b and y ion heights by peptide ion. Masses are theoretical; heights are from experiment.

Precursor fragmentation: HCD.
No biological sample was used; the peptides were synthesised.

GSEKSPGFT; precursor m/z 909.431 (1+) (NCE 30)
267.134  8 y2, 274.103  4 b3, 402.198  39 b4, 421.208  54 y4, 489.230  100 b5, 508.240  28 y5, 586.283  4 b6, 636.335  8 y6
643.305  5 b7, 790.373  15 b8

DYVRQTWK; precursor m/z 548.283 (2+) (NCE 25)
147.113  38 y1, 279.098  17 b2, 333.192  19 y2, 378.166  1 b3, 382.190  2 b6(2+), 409.238  9 y6(2+), 434.240  5 y3, 475.230  2 b7(2+)
490.769  100 y7(2+), 534.267  7 b4, 562.298  4 y4, 662.326  7 b5, 718.399  12 y5, 763.373  50 b6, 817.468  11 y6, 949.453  56 b7

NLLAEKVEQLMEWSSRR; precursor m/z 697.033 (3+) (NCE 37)
175.119  23 y1, 228.134  50 b2, 341.218  22 b3, 346.185  7 y5(2+), 412.255  2 b4, 418.252  2 y3, 476.227  2 y7(2+), 505.284  2 y4
532.769  2 y8(2+), 596.798  13 y9(2+), 661.320  19 y10(2+), 691.363  9 y5, 710.854  35 y11(2+), 774.901  42 y12(2+), 820.406  3 y6, 839.422  31 y13(2+)
874.941  100 y14(2+), 879.940  9 b15(2+), 931.483  72 y15(2+), 951.447  4 y7, 988.025  3 y16(2+), 1064.531  2 y8, 1192.589  2 y9, 1321.632  3 y10
1420.700  1 y11

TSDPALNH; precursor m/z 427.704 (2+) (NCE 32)
156.077  47 y1, 189.087  38 b2, 270.120  68 y2, 276.150  58 y5(2+), 304.114  6 b3, 383.204  27 y3, 454.241  33 y4, 551.294  100 y5
666.321  18 y6, 753.353  8 y7

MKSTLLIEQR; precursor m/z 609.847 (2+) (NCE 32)
175.119  6 y1, 260.143  19 b2, 303.178  15 y2, 347.175  6 b3, 432.220  8 y3, 448.222  1 b4, 544.327  16 y9(2+), 545.304  16 y4
561.307  3 b5, 658.388  26 y5, 674.391  2 b6, 771.472  16 y6, 872.520  24 y7, 959.552  100 y8, 1087.647  6 y9

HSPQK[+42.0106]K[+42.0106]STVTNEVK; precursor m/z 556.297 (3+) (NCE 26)
147.113  6 y1, 225.098  11 b2, 246.181  9 y2, 310.661  13 b5(2+), 345.195  3 y6(2+), 375.224  1 y3, 395.714  58 b6(2+), 439.230  21 b7(2+)
450.210  14 b4, 489.267  9 y4, 524.288  7 y9(2+), 589.812  3 b10(2+), 590.314  52 y5, 609.340  10 y10(2+), 620.315  39 b5, 689.383  53 y6
711.355  5 b12(2+), 721.896  5 y12(2+), 765.412  1 y13(2+), 790.421  79 b6, 877.463  100 y8, 978.500  4 b8, 1047.568  18 y9, 1077.569  2 b9

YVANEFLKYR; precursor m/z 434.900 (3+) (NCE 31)
175.119  92 y1, 263.139  19 b2, 338.182  28 y2, 363.719  17 y5(2+), 428.240  15 y6(2+), 466.277  32 y3, 485.261  38 y7(2+), 520.780  100 y8(2+)
570.314  36 y9(2+), 579.361  38 y4, 726.430  45 y5, 855.472  23 y6, 969.515  15 y7, 1040.552  9 y8

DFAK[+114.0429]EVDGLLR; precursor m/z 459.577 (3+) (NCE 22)
229.658  3 y4(2+), 263.103  33 b2, 287.171  5 y5(2+), 288.203  14 y2, 334.140  7 b3, 336.706  4 y6(2+), 353.164  3 b5(2+), 401.287  3 y3
402.698  6 b6(2+), 458.309  31 y4, 460.211  5 b7(2+), 522.296  22 y8(2+), 557.814  100 y9(2+), 573.336  58 y5, 672.404  10 y6, 705.320  15 b5
801.446  9 y7

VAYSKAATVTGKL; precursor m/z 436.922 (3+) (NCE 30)
132.102  37 y1, 171.113  100 b2, 259.171  5 y5(2+), 260.197  35 y2, 317.218  47 y3, 418.266  82 y4, 444.779  28 y9(2+), 488.295  41 y10(2+)
517.334  20 y5, 549.303  10 b5, 569.827  74 y11(2+), 605.346  86 y12(2+), 618.382  22 y6, 689.419  32 y7, 760.456  63 y8, 792.425  19 b8
888.551  17 y9, 975.583  25 y10

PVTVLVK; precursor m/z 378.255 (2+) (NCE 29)
147.113  65 y1, 197.128  46 b2, 246.181  60 y2, 298.176  30 b3, 359.265  43 y3, 397.245  41 b4, 458.334  12 y4, 510.329  21 b5
559.381  100 y5, 658.450  53 y6

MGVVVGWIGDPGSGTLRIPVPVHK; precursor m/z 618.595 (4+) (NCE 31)
147.113  7 y1, 189.069  7 b2, 284.172  16 y2, 288.138  17 b3, 387.206  14 b4, 480.293  16 y4, 486.274  6 b5, 486.624  39 y14(3+)
524.967  1 y15(3+), 543.296  9 b6, 608.880  5 y11(2+), 652.396  5 y12(2+), 676.414  4 y6, 680.907  15 y13(2+), 729.433  100 y14(2+), 786.946  8 y15(2+)
815.457  43 y16(2+), 842.459  3 b8, 871.999  7 y17(2+), 993.550  3 y19(2+), 1014.508  1 b10